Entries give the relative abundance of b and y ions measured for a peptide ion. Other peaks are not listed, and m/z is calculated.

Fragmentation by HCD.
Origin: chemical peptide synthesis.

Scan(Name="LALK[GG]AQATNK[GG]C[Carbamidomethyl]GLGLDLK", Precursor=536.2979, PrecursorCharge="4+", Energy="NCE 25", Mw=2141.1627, msms=[(147.113, 0.14, "y1+"), (185.128, 0.58, "b2+"), (260.197, 0.54, "y2+"), (270.679, 0.06, "b4++"), (298.213, 0.09, "b3+"), (306.197, 0.04, "b5++"), (370.227, 0.13, "b6++"), (375.224, 0.12, "y3+"), (405.745, 0.07, "b7++"), (423.242, 0.05, "b10+++"), (456.269, 0.05, "b8++"), (488.308, 0.10, "y4+"), (511.268, 0.04, "y13+++"), (513.291, 0.09, "b9++"), (533.287, 0.10, "b13+++"), (540.350, 0.13, "b4+"), (545.329, 1.00, "y5+"), (559.305, 0.21, "y9++"), (611.388, 0.13, "b5+"), (615.660, 0.17, "y15+++"), (616.327, 0.57, "y10++"), (628.332, 0.07, "b16+++"), (634.359, 0.15, "b10++"), (653.354, 0.91, "y16+++"), (658.413, 0.11, "y6+"), (666.851, 0.44, "y11++"), (677.034, 0.51, "y17+++"), (702.369, 0.55, "y12++"), (715.435, 0.42, "y7+"), (739.446, 0.12, "b6+"), (742.886, 0.11, "b12++"), (766.398, 0.06, "y13++"), (801.917, 0.25, "y14++"), (810.483, 0.07, "b7+"), (875.466, 0.31, "y8+"), (922.986, 0.08, "y15++")])

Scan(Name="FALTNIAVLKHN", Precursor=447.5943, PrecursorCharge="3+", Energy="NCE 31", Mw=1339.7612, msms=[(133.061, 0.12, "y1+"), (219.113, 0.79, "b2+"), (256.153, 0.02, "y4++"), (270.120, 0.95, "y2+"), (305.687, 0.07, "y5++"), (332.197, 0.08, "b3+"), (341.206, 0.09, "y6++"), (397.748, 0.12, "y7++"), (398.215, 0.31, "y3+"), (433.245, 0.04, "b4+"), (454.769, 0.26, "y8++"), (505.293, 0.59, "y9++"), (511.299, 0.53, "y4+"), (547.287, 0.20, "b5+"), (561.835, 0.57, "y10++"), (597.354, 0.31, "y11++"), (610.367, 0.58, "y5+"), (660.372, 0.08, "b6+"), (681.404, 1.00, "y6+"), (731.409, 0.01, "b7+"), (794.488, 0.19, "y7+"), (908.531, 0.17, "y8+"), (1009.579, 0.08, "y9+")])

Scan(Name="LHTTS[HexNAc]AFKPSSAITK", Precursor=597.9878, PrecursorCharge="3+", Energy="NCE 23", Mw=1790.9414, msms=[(147.113, 0.10, "y1+"), (248.160, 0.24, "y2+"), (251.150, 0.89, "b2+"), (352.198, 0.44, "b3+"), (416.250, 0.06, "y8++"), (670.359, 0.95, "y11++"), (703.398, 1.00, "y7+"), (771.406, 0.72, "y13++"), (978.562, 0.10, "y9+"), (1049.599, 0.07, "y10+"), (1339.710, 0.11, "y11+")])

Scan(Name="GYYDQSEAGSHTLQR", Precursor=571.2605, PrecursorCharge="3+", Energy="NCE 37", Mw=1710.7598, msms=[(175.119, 0.36, "y1+"), (221.092, 0.25, "b2+"), (303.178, 0.17, "y2+"), (327.688, 0.14, "y5++"), (371.204, 0.08, "y6++"), (399.714, 0.17, "y7++"), (416.262, 0.28, "y3+"), (435.233, 0.37, "y8++"), (499.754, 0.07, "y9++"), (517.309, 0.62, "y4+"), (543.270, 0.34, "y10++"), (654.368, 0.35, "y5+"), (664.813, 0.13, "y12++"), (741.400, 0.26, "y6+"), (746.345, 0.05, "y13++"), (798.422, 0.89, "y7+"), (869.459, 1.00, "y8+"), (998.501, 0.42, "y9+"), (1085.533, 0.59, "y10+")])

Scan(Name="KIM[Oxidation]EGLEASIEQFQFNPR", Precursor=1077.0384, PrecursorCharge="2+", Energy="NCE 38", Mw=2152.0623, msms=[(175.119, 0.30, "y1+"), (242.186, 0.11, "b2+"), (272.172, 0.71, "y2+"), (386.215, 0.24, "y3+"), (389.222, 0.09, "b3+"), (518.264, 0.03, "b4+"), (533.283, 0.23, "y4+"), (575.286, 0.03, "b5+"), (661.342, 0.27, "y5+"), (688.370, 0.08, "b6+"), (808.410, 0.35, "y6+"), (817.412, 0.04, "b7+"), (818.410, 0.03, "y14++"), (936.469, 0.60, "y7+"), (975.482, 0.04, "b9+"), (1065.511, 0.69, "y8+"), (1178.595, 0.41, "y9+"), (1265.627, 0.94, "y10+"), (1336.664, 1.00, "y11+"), (1465.707, 0.70, "y12+"), (1578.791, 0.20, "y13+"), (1635.812, 0.45, "y14+"), (1764.855, 0.23, "y15+")])

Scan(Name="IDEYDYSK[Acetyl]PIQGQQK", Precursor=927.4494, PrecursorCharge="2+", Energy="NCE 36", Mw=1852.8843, msms=[(147.113, 0.03, "y1+"), (229.118, 0.40, "b2+"), (275.171, 0.07, "y2+"), (358.161, 0.21, "b3+"), (460.251, 0.40, "y4+"), (521.224, 0.02, "b4+"), (588.310, 0.23, "y5+"), (636.251, 0.04, "b5+"), (701.394, 0.07, "y6+"), (798.447, 1.00, "y7+"), (968.552, 0.15, "y8+"), (1055.584, 0.16, "y9+"), (1218.648, 0.07, "y10+"), (1333.675, 0.05, "y11+")])

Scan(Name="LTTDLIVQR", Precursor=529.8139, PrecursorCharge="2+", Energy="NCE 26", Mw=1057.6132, msms=[(175.119, 0.05, "y1+"), (215.139, 0.31, "b2+"), (303.178, 0.08, "y2+"), (402.246, 0.30, "y3+"), (422.748, 0.07, "y7++"), (431.214, 0.11, "b4+"), (473.272, 0.04, "y8++"), (515.330, 0.35, "y4+"), (544.298, 0.07, "b5+"), (628.414, 0.22, "y5+"), (657.382, 0.03, "b6+"), (743.441, 0.28, "y6+"), (844.489, 1.00, "y7+"), (945.536, 0.23, "y8+")])

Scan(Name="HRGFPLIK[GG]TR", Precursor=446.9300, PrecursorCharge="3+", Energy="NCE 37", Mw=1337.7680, msms=[(147.587, 0.02, "b2++"), (175.119, 0.31, "y1+"), (176.098, 0.05, "b3++"), (249.632, 0.27, "b4++"), (276.167, 0.24, "y2+"), (294.167, 0.07, "b2+"), (298.159, 0.50, "b5++"), (316.198, 0.01, "y4++"), (351.189, 0.06, "b3+"), (354.701, 0.04, "b6++"), (498.257, 1.00, "b4+"), (518.305, 0.74, "y3+"), (595.310, 0.04, "b5+"), (601.362, 0.01, "y9++"), (631.389, 0.77, "y4+"), (708.394, 0.23, "b6+"), (744.473, 0.21, "y5+"), (821.478, 0.01, "b7+"), (841.525, 0.04, "y6+")])

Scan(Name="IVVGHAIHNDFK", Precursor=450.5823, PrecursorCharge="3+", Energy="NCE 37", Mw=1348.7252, msms=[(147.113, 0.66, "y1+"), (213.160, 0.45, "b2+"), (253.658, 0.01, "b5++"), (294.181, 1.00, "y2+"), (330.659, 0.02, "y5++"), (409.208, 0.15, "y3+"), (491.249, 0.22, "y8++"), (519.759, 0.21, "y9++"), (523.251, 0.42, "y4+"), (569.294, 0.10, "y10++"), (577.346, 0.09, "b6+"), (660.310, 0.65, "y5+"), (773.394, 0.36, "y6+"), (844.431, 0.67, "y7+"), (981.490, 0.03, "y8+"), (1038.512, 0.11, "y9+")])

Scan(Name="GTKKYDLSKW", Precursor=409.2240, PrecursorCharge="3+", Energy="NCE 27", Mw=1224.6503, msms=[(159.076, 0.35, "b2+"), (205.097, 0.68, "y1+"), (289.668, 0.13, "b5++"), (333.192, 0.37, "y2+"), (347.182, 0.51, "b6++"), (403.724, 0.09, "b7++"), (415.266, 0.10, "b4+"), (420.224, 0.72, "y3+"), (470.250, 0.23, "y7++"), (511.287, 0.85, "b9++"), (533.308, 0.47, "y4+"), (534.298, 1.00, "y8++"), (578.330, 0.16, "b5+"), (648.335, 0.33, "y5+"), (693.357, 0.17, "b6+"), (806.441, 0.13, "b7+"), (811.398, 0.22, "y6+"), (893.473, 0.16, "b8+"), (939.493, 0.14, "y7+")])

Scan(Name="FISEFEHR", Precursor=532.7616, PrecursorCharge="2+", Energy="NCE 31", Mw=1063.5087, msms=[(175.119, 0.07, "y1+"), (261.160, 0.09, "b2+"), (294.648, 0.01, "y4++"), (312.178, 0.12, "y2+"), (348.192, 0.02, "b3+"), (402.685, 0.06, "y6++"), (441.220, 0.04, "y3+"), (459.227, 0.04, "y7++"), (588.289, 0.15, "y4+"), (717.331, 0.09, "y5+"), (804.363, 1.00, "y6+"), (917.448, 0.07, "y7+")])

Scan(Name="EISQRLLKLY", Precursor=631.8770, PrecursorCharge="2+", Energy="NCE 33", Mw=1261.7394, msms=[(182.081, 0.22, "y1+"), (243.134, 0.12, "b2+"), (295.165, 0.35, "y2+"), (364.208, 0.02, "b6++"), (423.260, 0.17, "y3+"), (484.798, 0.06, "b8++"), (510.814, 0.07, "y8++"), (536.344, 0.03, "y4+"), (541.340, 1.00, "b9++"), (567.356, 0.06, "y9++"), (614.326, 0.13, "b5+"), (727.410, 0.18, "b6+"), (805.529, 0.05, "y6+"), (840.494, 0.67, "b7+"), (933.588, 0.05, "y7+"), (968.589, 0.75, "b8+"), (1020.620, 0.46, "y8+"), (1081.673, 0.04, "b9+")])

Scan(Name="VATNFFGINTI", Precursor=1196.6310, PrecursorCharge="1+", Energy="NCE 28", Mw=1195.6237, msms=[(171.113, 0.07, "b2+"), (233.150, 0.04, "y2+"), (272.160, 0.07, "b3+"), (347.193, 0.20, "y3+"), (386.203, 0.40, "b4+"), (460.277, 0.05, "y4+"), (533.272, 1.00, "b5+"), (664.366, 0.52, "y6+"), (680.340, 0.72, "b6+"), (737.362, 0.55, "b7+"), (811.435, 0.14, "y7+"), (850.446, 0.62, "b8+"), (925.478, 0.04, "y8+"), (964.489, 0.20, "b9+"), (1026.526, 0.04, "y9+"), (1065.536, 0.22, "b10+")])